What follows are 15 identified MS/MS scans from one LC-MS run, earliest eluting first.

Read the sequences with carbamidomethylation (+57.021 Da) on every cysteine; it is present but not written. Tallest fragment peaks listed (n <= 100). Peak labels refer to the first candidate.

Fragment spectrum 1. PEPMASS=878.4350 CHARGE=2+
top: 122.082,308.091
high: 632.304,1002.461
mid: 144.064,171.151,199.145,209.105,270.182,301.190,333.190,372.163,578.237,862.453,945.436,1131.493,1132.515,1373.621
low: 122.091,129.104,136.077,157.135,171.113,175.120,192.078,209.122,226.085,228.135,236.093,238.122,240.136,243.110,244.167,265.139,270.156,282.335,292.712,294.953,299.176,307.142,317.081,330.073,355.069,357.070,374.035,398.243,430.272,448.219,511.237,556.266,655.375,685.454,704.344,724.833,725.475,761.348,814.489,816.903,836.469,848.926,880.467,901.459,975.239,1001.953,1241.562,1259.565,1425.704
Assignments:
175.120,y1 +R
333.190,y3 +AS
448.219,y4 +D
632.304,y6 +PS
761.348,y7 +E
945.436,y9 +PS
1002.461,y10 +G
1131.493,y11 +E
1259.565,y12 +Q
199.145,b2 +VV
270.182,b3 +A
1241.562,y12-H2O
171.151,a2
299.176,internal AIN
398.243,internal VAIN
Candidates:
#1 VVAINQEGPSEPSDASR 0.99
Molecular formula: C72H118N22O29 | Calculated monoisotopic mass: 1754.8435 Da | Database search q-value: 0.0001 | Protein: Putative receptor mediating netrin-dependent axon guidance (A0A4D5S1A1)

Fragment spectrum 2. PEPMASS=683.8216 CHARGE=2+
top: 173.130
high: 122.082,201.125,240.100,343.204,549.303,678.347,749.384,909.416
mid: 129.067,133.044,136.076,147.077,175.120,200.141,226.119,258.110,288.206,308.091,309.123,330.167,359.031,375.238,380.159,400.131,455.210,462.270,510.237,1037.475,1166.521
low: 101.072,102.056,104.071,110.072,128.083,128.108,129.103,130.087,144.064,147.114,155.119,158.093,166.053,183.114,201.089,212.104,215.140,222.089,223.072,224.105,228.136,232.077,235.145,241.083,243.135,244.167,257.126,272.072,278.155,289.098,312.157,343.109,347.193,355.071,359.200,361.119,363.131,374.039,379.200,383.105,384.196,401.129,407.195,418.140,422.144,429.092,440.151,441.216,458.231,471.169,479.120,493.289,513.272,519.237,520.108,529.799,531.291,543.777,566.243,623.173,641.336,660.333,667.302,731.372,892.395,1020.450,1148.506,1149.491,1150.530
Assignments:
175.120,y1 +R
288.206,y2 +L
375.238,y3 +S
462.270,y4 +S
549.303,y5 +S
678.347,y6 +E
749.384,y7 +A
909.416,y8 +C
455.210,y8^2
1037.475,y9 +Q
519.237,y9^2
1166.521,y10 +E
201.125,b2 +SI
330.167,b3 +E
458.231,b4 +Q
158.093,y1-NH3
531.291,y5-H2O
660.333,y6-H2O
731.372,y7-H2O
892.395,y8-NH3
1020.450,y9-NH3
510.237,y9-H2O^2
1148.506,y10-H2O
1149.491,y10-NH3
183.114,b2-H2O
312.157,b3-H2O
173.130,a2
201.089,internal AE
215.140,internal IE-CO
232.077,internal CA
240.100,internal EQ-H2O
243.135,internal IE
258.110,internal EQ
289.098,internal QC
343.109,internal CAE-H2O
361.119,internal CAE
400.131,internal EQC-H2O
418.140,internal EQC
101.072,immonium Q
102.056,immonium E
133.044,immonium C(cam)
Candidates:
#1 SIEQCAESSSLR 0.99
Molecular formula: C53H91N17O23S | Calculated monoisotopic mass: 1365.6194 Da | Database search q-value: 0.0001

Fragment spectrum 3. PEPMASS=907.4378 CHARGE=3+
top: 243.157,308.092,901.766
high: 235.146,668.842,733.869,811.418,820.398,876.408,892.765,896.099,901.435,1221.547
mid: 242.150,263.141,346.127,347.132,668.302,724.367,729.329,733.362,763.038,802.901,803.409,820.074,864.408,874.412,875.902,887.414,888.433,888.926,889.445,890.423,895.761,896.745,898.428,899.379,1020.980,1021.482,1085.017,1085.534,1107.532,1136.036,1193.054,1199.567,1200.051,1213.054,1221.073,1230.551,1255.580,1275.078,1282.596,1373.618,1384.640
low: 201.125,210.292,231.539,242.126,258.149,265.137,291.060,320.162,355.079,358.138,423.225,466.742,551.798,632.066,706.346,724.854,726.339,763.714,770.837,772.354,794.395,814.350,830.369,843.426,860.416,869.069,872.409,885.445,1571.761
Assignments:
423.225,y8^2
466.742,y9^2 +S
551.798,y11^2 +GL
668.842,y13^2 +SF
733.362,y14^2 +E
811.418,y15^2 +R
874.412,y24^3
263.141,b2 +VY
320.162,b3 +G
1255.580,b11
1384.640,b12 +E
1085.534,y11-NH3
724.367,y14-H2O^2
724.854,y14-NH3^2
802.901,y15-NH3^2
860.416,y16-NH3^2
888.433,y17-H2O^2
888.926,y17-NH3^2
1020.980,y19-NH3^2
1085.017,y20-NH3^2
1221.073,y23-NH3^2
235.146,a2
901.435,prec-H2O^3
901.766,prec-NH3^3
258.149,internal GLS
733.869,y14^2 13C
1021.482,y19-NH3^2 13C
Candidates:
#1 VYGNTQTYGDRESFGLSSNAGANRR 0.90
Molecular formula: C113H174N38O41 | Calculated monoisotopic mass: 2719.2699 Da | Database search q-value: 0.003 | Protein: Putative conserved secreted protein (A0A4D5RCR3)

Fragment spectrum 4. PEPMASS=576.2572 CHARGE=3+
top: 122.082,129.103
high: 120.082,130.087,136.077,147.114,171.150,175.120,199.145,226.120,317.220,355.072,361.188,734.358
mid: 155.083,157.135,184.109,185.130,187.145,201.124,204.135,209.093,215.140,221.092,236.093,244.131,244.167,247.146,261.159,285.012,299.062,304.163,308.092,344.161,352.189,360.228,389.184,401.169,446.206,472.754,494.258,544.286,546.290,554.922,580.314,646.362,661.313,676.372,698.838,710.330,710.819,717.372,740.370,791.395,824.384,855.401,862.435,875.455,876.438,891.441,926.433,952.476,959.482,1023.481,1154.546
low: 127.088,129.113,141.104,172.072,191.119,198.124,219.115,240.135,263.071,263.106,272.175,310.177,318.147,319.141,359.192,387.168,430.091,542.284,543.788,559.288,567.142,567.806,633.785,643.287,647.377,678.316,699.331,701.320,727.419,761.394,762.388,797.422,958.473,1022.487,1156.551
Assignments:
147.114,y1 +K
317.220,y3 +GL
740.370,y6 +FM(ox)E
855.401,y7 +D
926.433,y8 +A
244.131,b2 +DK
401.169,b7^2
129.103,y1-H2O
130.087,y1-NH3
676.372,y6-CH4SO
791.395,y7-CH4SO
862.435,y8-CH4SO
226.120,b2-H2O
554.922,prec-CH4SO^3
120.082,immonium F
Candidates:
#1 DKDM(ox)GTHADFM(ox)EGLK 0.90
Molecular formula: C71H111N19O27S2 | Calculated monoisotopic mass: 1725.7338 Da | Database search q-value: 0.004

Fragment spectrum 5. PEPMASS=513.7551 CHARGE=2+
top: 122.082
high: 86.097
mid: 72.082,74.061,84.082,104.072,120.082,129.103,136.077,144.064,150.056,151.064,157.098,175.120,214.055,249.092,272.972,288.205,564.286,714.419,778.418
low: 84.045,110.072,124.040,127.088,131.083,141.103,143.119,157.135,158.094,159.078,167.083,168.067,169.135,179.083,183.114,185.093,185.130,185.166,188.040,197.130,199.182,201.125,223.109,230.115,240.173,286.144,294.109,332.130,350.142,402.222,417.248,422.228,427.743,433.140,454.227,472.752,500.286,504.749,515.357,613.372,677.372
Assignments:
175.120,y1 +R
288.205,y2 +I
417.248,y3 +E
564.286,y4 +M(ox)
677.372,y5 +L
778.418,y6 +T
249.092,b2 +TM(ox)
350.142,b3 +T
158.094,y1-NH3
500.286,y4-CH4SO
613.372,y5-CH4SO
714.419,y6-CH4SO
454.227,y7-H2O^2
185.093,b2-CH4SO
286.144,b3-CH4SO
332.130,b3-H2O
74.061,a1
504.749,prec-H2O^2
84.045,immonium E-H2O
86.097,immonium L/I
Candidates:
#1 TM(ox)TLM(ox)EIR 0.99
Molecular formula: C41H75N11O15S2 | Calculated monoisotopic mass: 1025.4886 Da | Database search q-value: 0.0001 | Protein: Putative vitellogenin-1 (A0A4D5RGV6)

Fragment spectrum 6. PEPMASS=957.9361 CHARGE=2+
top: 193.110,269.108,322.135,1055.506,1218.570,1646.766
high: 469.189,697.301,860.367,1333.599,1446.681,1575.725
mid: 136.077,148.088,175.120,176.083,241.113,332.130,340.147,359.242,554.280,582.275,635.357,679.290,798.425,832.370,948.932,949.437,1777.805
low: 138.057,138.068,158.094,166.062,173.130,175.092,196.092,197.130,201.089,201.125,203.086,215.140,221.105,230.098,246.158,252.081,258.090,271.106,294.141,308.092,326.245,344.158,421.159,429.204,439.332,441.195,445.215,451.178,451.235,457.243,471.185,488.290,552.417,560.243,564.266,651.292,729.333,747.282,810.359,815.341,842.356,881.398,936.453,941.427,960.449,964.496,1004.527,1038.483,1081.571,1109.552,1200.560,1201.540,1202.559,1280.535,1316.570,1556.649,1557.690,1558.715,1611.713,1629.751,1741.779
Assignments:
175.120,y1 +R
246.158,y2 +A
359.242,y3 +I
488.290,y4 +E
635.357,y5 +F
798.425,y6 +Y
1055.506,y8 +PC
1218.570,y9 +Y
1333.599,y10 +D
1446.681,y11 +L
1575.725,y12 +E
1646.766,y13 +A
1777.805,y14 +M
269.108,b2 +HM
340.147,b3 +A
469.189,b4 +E
582.275,b5 +L
697.301,b6 +D
860.367,b7 +Y
158.094,y1-NH3
941.427,y7-NH3
1038.483,y8-NH3
1200.560,y9-H2O
1201.540,y9-NH3
1316.570,y10-NH3
1629.751,y13-NH3
322.135,b3-H2O
451.178,b4-H2O
564.266,b5-H2O
679.290,b6-H2O
842.356,b7-H2O
241.113,a2
441.195,a4
554.280,a5
832.370,a7
948.932,prec-H2O^2
175.092,internal MA-CO
201.089,internal AE
203.086,internal MA
230.098,internal PC-CO
258.090,internal PC
332.130,internal MAE
421.159,internal YPC
429.204,internal AELD
445.215,internal MAEL
810.359,internal PCYFEI
136.077,immonium Y
949.437,prec-H2O^2 13C
Candidates:
#1 HMAELDYPCYFEIAR 0.99
Molecular formula: C86H123N21O25S2 | Calculated monoisotopic mass: 1913.8440 Da | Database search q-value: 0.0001

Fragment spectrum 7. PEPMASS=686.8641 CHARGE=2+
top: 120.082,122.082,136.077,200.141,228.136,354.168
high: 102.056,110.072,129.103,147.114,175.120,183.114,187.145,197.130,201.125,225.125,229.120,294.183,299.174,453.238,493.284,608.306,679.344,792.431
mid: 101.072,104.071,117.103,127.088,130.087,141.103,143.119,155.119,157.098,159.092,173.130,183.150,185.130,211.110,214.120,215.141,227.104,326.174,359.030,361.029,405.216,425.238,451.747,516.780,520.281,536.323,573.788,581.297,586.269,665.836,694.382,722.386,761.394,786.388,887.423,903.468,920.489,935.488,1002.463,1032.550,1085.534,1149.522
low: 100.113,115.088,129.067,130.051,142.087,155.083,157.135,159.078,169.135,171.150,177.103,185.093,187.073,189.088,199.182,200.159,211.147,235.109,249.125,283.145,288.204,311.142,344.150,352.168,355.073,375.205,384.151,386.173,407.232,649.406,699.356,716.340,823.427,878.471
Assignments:
147.114,y1 +K
294.183,y2 +F
493.284,y4 +AQ
608.306,y5 +D
679.344,y6 +A
792.431,y7 +L
920.489,y8 +Q
225.125,b2 +(pyro)-QL
354.168,b3 +E
453.238,b4 +V
581.297,b5 +Q
694.382,b6 +L
129.103,y1-H2O
130.087,y1-NH3
405.216,y3-NH3
903.468,y8-NH3
451.747,y8-H2O^2
197.130,a2
326.174,a3
101.072,immonium Q
102.056,immonium E
120.082,immonium F
Candidates:
#1 (pyro)-QLEVQLADAQFK 0.99
Molecular formula: C62H97N15O20 | Calculated monoisotopic mass: 1371.7034 Da | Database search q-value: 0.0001

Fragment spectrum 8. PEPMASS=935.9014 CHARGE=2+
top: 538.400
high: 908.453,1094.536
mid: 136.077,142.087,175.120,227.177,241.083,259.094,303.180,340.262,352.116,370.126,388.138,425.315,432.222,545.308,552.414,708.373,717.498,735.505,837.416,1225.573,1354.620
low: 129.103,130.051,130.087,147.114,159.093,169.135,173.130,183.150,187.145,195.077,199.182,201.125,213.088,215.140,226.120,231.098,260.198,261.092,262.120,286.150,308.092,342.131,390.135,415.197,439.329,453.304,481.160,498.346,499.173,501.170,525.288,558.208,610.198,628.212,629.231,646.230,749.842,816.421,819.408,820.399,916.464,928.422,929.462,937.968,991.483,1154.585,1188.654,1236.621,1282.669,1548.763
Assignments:
175.120,y1 +R
303.180,y2 +Q
432.222,y3 +E
545.308,y4 +L
708.373,y5 +Y
837.416,y6 +E
908.453,y7 +A
1094.536,y8 +W
1225.573,y9 +M
1354.620,y10 +E
259.094,b2 +EE
388.138,b3 +E
646.230,b5 +EE
286.150,y2-NH3
415.197,y3-NH3
819.408,y6-H2O
241.083,b2-H2O
370.126,b3-H2O
499.173,b4-H2O
628.212,b5-H2O
231.098,a2
261.092,internal EM
390.135,internal EEM
136.077,immonium Y
159.093,immonium W
Candidates:
#1 EEEEEMWAEYLEQR 0.99
Molecular formula: C80H115N19O31S | Calculated monoisotopic mass: 1869.7727 Da | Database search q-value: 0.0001

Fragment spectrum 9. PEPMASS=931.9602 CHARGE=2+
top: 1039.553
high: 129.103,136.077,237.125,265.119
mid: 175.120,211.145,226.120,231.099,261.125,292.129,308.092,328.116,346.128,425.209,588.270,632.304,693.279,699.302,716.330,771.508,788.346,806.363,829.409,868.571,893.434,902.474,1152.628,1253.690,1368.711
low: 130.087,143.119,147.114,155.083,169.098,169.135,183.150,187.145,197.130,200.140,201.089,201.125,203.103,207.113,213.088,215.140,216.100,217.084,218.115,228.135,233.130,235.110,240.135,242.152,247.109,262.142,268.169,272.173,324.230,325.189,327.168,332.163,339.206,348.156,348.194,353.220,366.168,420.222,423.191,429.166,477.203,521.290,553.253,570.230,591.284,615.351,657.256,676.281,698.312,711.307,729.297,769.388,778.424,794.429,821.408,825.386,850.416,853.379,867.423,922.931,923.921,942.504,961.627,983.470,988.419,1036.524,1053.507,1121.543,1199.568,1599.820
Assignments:
147.114,y1 +K
262.142,y2 +D
425.209,y3 +Y
588.270,y4 +Y
716.330,y5 +Q
829.409,y6 +I
942.504,y7 +I
1039.553,y8 +P
1152.628,y9 +L
1253.690,y10 +T
1368.711,y11 +D
265.119,b2 +TY
366.168,b3 +T
129.103,y1-H2O
130.087,y1-NH3
698.312,y5-H2O
699.302,y5-NH3
247.109,b2-H2O
348.156,b3-H2O
477.203,b4-H2O
693.279,b6-H2O
806.363,b7-H2O
237.125,a2
183.150,internal LP-CO
187.145,internal TL-CO
197.130,internal TL-H2O
203.103,internal TE-CO
211.145,internal LP
213.088,internal TE-H2O
215.140,internal TL
217.084,internal DT
231.099,internal TE
242.152,internal IQ
292.129,internal QY
324.230,internal LPI
328.116,internal TED-H2O
346.128,internal TED
615.351,internal PIIQY
778.424,internal PIIQYY
136.077,immonium Y
Candidates:
#1 TYTEDTLPIIQYYDK 0.99
Molecular formula: C86H127N17O29 | Calculated monoisotopic mass: 1861.8986 Da | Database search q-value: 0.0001 | Protein: adenylate kinase (A0A4D5RND2)

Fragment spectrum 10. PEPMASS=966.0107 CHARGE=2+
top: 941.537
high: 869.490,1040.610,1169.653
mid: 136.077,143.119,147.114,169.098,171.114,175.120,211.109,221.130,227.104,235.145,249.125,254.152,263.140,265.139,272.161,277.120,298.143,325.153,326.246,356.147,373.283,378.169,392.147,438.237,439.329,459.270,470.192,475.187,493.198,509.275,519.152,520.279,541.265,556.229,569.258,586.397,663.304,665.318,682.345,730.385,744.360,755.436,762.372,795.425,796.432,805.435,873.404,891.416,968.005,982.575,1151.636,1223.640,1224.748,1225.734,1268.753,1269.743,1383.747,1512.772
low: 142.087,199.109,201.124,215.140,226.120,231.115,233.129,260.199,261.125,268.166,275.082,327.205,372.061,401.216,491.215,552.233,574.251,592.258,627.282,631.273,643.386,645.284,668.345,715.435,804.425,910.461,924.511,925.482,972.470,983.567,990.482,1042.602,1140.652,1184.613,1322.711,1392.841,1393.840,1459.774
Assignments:
147.114,y1 +K
260.199,y2 +L
373.283,y3 +L
586.397,y5 +NV
715.435,y6 +E
941.537,y8 +PE
1040.610,y9 +V
1169.653,y10 +E
1383.747,y12 +DV
171.114,b2 +GI
272.161,b3 +T
663.304,b6 +FED
762.372,b7 +V
891.416,b8 +E
990.482,b9 +V
924.511,y8-NH3
1151.636,y10-H2O
254.152,b3-H2O
401.216,b4-H2O
744.360,b7-H2O
873.404,b8-H2O
972.470,b9-H2O
143.119,a2
326.246,internal VLL
327.205,internal NVL
356.147,internal PEE
378.169,internal TFE
392.147,internal FED
470.192,internal PEEN
491.215,internal FEDV
493.198,internal TFED
569.258,internal PEENV
682.345,internal PEENVL
Candidates:
#1 GITFEDVEVPEENVLLK 0.99
Molecular formula: C87H139N19O30 | Calculated monoisotopic mass: 1929.9935 Da | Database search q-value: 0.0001

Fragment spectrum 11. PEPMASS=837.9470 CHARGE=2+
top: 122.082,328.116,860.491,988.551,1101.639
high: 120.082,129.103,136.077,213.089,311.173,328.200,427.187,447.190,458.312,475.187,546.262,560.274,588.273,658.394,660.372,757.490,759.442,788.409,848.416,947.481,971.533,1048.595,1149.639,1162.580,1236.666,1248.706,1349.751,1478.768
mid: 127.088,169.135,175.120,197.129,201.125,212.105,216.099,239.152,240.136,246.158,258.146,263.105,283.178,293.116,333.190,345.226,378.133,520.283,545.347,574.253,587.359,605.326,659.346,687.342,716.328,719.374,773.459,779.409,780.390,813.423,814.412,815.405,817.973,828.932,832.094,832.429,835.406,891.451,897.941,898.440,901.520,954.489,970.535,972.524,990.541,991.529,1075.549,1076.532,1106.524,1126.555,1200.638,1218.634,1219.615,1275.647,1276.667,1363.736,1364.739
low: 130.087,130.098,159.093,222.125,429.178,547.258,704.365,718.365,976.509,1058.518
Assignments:
175.120,y1 +R
246.158,y2 +A
345.226,y3 +V
458.312,y4 +L
587.359,y5 +E
658.394,y6 +A
759.442,y7 +T
860.491,y8 +T
988.551,y9 +Q
1101.639,y10 +L
1248.706,y11 +F
1363.736,y12 +D
1478.768,y13 +D
788.409,y14^2 +P
197.129,b2 +VP
427.187,b4 +DD
574.253,b5 +F
687.342,b6 +L
815.405,b7 +Q
328.200,y3-NH3
970.535,y9-H2O
971.533,y9-NH3
779.409,y14-H2O^2
898.440,b8-H2O
169.135,a2
546.262,a5
659.346,a6
828.932,prec-H2O^2
328.116,internal PDD
378.133,internal DDF
475.187,internal PDDF
588.273,internal PDDFL
716.328,internal PDDFLQ
120.082,immonium F
1364.739,y12 13C
Candidates:
#1 VPDDFLQTTAELVAR 0.99
Molecular formula: C74H119N19O25 | Calculated monoisotopic mass: 1673.8625 Da | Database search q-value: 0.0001

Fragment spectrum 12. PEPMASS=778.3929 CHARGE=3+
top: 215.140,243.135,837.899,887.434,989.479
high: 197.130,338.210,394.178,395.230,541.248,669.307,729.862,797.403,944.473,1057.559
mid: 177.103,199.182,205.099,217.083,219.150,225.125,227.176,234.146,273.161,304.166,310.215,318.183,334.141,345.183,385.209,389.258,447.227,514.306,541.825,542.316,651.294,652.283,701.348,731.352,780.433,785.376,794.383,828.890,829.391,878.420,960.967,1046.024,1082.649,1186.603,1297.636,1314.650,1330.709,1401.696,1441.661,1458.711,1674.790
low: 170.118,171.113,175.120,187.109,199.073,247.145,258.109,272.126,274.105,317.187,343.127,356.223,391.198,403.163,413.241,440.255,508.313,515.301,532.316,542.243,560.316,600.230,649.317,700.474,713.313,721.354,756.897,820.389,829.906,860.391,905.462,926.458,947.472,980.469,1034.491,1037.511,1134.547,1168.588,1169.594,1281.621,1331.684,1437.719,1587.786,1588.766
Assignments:
234.146,y2 +SK
394.178,y3 +C
541.248,y4 +F
669.307,y5 +Q
797.403,y6 +K
944.473,y7 +F
1057.559,y8 +L
1186.603,y9 +E
1314.650,y10 +Q
1401.696,y11 +S
701.348,y11^2
1458.711,y12 +G
729.862,y12^2
794.383,y13^2 +E
1674.790,y14 +S
837.899,y14^2
887.434,y15^2 +V
960.967,y16^2 +F
989.479,y17^2 +G
1046.024,y18^2 +I
243.135,b2 +EL
356.223,b3 +I
413.241,b4 +G
560.316,b5 +F
651.294,y5-H2O
652.283,y5-NH3
926.458,y7-H2O
1168.588,y9-H2O
1297.636,y10-NH3
649.317,y10-NH3^2
721.354,y12-NH3^2
785.376,y13-H2O^2
828.890,y14-H2O^2
829.391,y14-NH3^2
878.420,y15-H2O^2
980.469,y17-H2O^2
1037.511,y18-NH3^2
225.125,b2-H2O
338.210,b3-H2O
395.230,b4-H2O
215.140,a2
532.316,a5
171.113,internal IG
177.103,internal GF-CO
187.109,internal VS
199.073,internal SE-H2O
199.182,internal LI-CO
205.099,internal GF
217.083,internal SE
219.150,internal FV-CO
227.176,internal LI
247.145,internal FV
258.109,internal QE
274.105,internal SEG
304.166,internal GFV
318.183,internal IGF
389.258,internal LFK
391.198,internal GFVS
1169.594,y9-H2O 13C
Candidates:
#1 ELIGFVSEGSQELFKQFCSK 0.99
Molecular formula: C105H161N25O33S | Calculated monoisotopic mass: 2332.1409 Da | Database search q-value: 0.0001 | Protein: Putative salivary protein (8037993, Q4PN05)

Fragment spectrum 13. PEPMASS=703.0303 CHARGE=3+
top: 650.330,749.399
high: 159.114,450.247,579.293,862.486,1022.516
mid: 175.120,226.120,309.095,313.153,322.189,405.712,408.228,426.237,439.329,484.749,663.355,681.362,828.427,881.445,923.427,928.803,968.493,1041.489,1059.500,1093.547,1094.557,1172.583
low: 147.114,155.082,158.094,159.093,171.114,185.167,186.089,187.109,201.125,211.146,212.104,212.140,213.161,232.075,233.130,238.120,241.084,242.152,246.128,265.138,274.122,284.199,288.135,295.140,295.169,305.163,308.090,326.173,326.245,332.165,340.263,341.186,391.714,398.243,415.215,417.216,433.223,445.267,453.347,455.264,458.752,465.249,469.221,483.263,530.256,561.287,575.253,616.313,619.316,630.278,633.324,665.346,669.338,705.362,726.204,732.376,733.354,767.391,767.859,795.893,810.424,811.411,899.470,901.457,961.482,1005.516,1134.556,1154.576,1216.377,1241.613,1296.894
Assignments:
175.120,y1 +R
322.189,y2 +F
450.247,y3 +Q
579.293,y4 +E
650.330,y5 +A
749.399,y6 +V
862.486,y7 +L
1022.516,y8 +C
1093.547,y9 +A
187.109,b2 +SV
341.186,b4 +PG
158.094,y1-NH3
305.163,y2-NH3
433.223,y3-NH3
561.287,y4-H2O
732.376,y6-NH3
159.114,a2
155.082,internal PG
171.114,internal LG
185.167,internal LV-CO
212.104,internal PGG
213.161,internal LV
232.075,internal AC
246.128,internal CL-CO
274.122,internal CL
284.199,internal LVA
313.153,internal PGGT
417.216,internal PTFA
426.237,internal PGGTL
483.263,internal PGGTLG
1094.557,y9 13C
Candidates:
#1 SVPGGTLGPTFACLVAEQFR 0.99
Molecular formula: C94H147N25O28S | Calculated monoisotopic mass: 2106.0568 Da | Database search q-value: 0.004 | Protein: Peroxinectin, putative (IscW_ISCW007552, B7PUM7)

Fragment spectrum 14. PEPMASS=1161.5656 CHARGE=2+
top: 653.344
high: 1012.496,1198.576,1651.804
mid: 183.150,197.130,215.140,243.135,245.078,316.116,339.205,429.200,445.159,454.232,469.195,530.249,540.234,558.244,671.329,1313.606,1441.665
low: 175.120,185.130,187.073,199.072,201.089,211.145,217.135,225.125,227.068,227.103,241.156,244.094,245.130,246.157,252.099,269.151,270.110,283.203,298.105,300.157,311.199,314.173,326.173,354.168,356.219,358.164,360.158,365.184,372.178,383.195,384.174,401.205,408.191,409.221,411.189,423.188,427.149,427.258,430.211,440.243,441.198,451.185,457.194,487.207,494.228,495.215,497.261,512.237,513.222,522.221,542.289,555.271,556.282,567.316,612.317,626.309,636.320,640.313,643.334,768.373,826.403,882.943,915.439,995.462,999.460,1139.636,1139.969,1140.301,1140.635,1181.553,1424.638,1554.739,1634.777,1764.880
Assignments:
175.120,y1 +R
246.157,y2 +A
409.221,y3 +Y
653.344,y5 +PF
915.439,y7 +FD
1012.496,y8 +P
1198.576,y9 +W
1313.606,y10 +D
1441.665,y11 +Q
1651.804,y13 +PI
826.403,y13^2
1764.880,y14 +L
882.943,y14^2
243.135,b2 +EI
372.178,b3 +E
487.207,b4 +D
558.244,b5 +A
671.329,b6 +L
768.373,b7 +P
636.320,y5-NH3
995.462,y8-NH3
1181.553,y9-NH3
1424.638,y11-NH3
1634.777,y13-NH3
225.125,b2-H2O
354.168,b3-H2O
469.195,b4-H2O
540.234,b5-H2O
215.140,a2
530.249,a5
643.334,a6
183.150,internal LP-CO
185.130,internal AL
187.073,internal DA
211.145,internal LP
217.135,internal PF-CO
227.068,internal ED-H2O
244.094,internal QD
245.078,internal ED
245.130,internal PF
298.105,internal EDA-H2O
300.157,internal DAL
316.116,internal EDA
339.205,internal PIQ
358.164,internal IED
360.158,internal PFD
408.191,internal PFY
429.200,internal IEDA
454.232,internal PIQD
640.313,internal PIQDW
Candidates:
#1 EIEDALPIQDWPFDPFYAR 0.99
Molecular formula: C110H152N24O32 | Calculated monoisotopic mass: 2321.1004 Da | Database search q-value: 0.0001 | Protein: Hemelipoglycoprotein, putative (IscW_ISCW012423, B7QGE2)

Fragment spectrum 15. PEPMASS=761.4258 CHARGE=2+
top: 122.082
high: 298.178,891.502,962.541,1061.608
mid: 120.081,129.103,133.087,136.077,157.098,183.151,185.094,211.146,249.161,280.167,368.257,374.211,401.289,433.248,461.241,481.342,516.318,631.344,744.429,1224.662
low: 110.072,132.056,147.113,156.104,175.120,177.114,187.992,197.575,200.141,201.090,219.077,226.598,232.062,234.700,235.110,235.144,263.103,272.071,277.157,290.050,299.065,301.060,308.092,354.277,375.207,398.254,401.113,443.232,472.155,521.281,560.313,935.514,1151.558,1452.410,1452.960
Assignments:
175.120,y1 +R
401.289,y3 +LL
516.318,y4 +D
744.429,y6 +LD
962.541,y8 +AF
1061.608,y9 +V
1224.662,y10 +Y
185.094,b2 +SP
298.178,b3 +L
461.241,b4 +Y
560.313,b5 +V
631.344,b6 +A
891.502,b8 +FL
280.167,b3-H2O
443.232,b4-H2O
157.098,a2
433.248,a4
183.151,internal PL-CO
211.146,internal PL
249.161,internal LY-CO
277.157,internal LY
374.211,internal PLY
120.081,immonium F
136.077,immonium Y
Candidates:
#1 SPLYVAFLDDLLR 0.99
Molecular formula: C72H112N16O20 | Calculated monoisotopic mass: 1520.8239 Da | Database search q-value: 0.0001

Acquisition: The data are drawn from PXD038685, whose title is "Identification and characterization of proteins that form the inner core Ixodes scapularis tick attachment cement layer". The study covers Ixodes scapularis and Oryctolagus cuniculus. The study identifies proteins forming the inner core layer of Ixodes scapularis attachment cement, aiming to find targets whose disruption would prevent tick feeding. Cement was isolated by laser-capture microdissection from cryosections of rabbit skin biopsies at sites where adult female ticks had been attached for 6 h or 24 h, and proteins were identified by LC-MS/MS, with unfed tick mouthparts used for comparison. Sample details: extract: urea protein extract, trypsin digest. Proteins were cut into peptides with trypsin. The peptides were measured on Q Exactive HF.